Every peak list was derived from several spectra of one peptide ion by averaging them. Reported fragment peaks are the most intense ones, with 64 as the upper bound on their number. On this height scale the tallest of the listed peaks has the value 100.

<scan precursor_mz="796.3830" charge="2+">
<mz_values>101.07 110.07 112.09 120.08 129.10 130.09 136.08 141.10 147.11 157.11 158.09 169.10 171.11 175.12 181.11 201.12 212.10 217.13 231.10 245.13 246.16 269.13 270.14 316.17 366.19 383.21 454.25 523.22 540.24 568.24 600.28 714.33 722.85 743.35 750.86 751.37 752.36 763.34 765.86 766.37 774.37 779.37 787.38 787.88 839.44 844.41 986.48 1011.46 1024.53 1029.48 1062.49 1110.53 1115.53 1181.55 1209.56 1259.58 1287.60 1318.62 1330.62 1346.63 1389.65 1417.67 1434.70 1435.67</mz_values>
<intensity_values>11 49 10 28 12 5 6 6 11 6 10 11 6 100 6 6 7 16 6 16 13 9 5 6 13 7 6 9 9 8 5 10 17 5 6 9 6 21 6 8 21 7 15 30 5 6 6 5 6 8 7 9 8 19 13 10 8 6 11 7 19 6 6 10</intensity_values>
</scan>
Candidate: FPATENAANTVAHAR plus a sodium ion in place of a proton (+21.982 Da), site not determined
Estimated confidence: 0.99
Not ruled out: none close
Peak assignments: 175.12 [y1+], 110.07 [imm. H], 787.88 [prec-NH3++], 120.08 [imm. F], 1389.65 [a14+], 1181.55 [a12+], 722.85 [y14++], 245.13 [b2+], 217.13 [a2+], 787.38 [prec-H2O++], 246.16 [y2+], 366.19 [y3-NH3+], 1209.56 [b12+], 169.10 [internal PA], 1330.62 [y13-NH3+], 158.09 [y1-NH3+], 714.33 [y14-NH3++], 112.09 [imm. R-NH3], 1259.58 [y12-NH3+], 751.37 [y7-NH3+], 540.24 [a5+], 568.24 [b5+], 383.21 [y3+], 1346.63 [b13+], 201.12 [internal TV], 171.11 [internal VA], 1318.62 [a13+], 1417.67 [b14+], 157.11 [y1-H2O+], 141.10 [internal PA-CO], 316.17 [b3+], 454.25 [y4+], 1024.53 [y10+], 839.44 [y8+], 270.14 [internal PAT]

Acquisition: Species sampled: Escherichia coli. For these spectra the fragmentation method was HCD.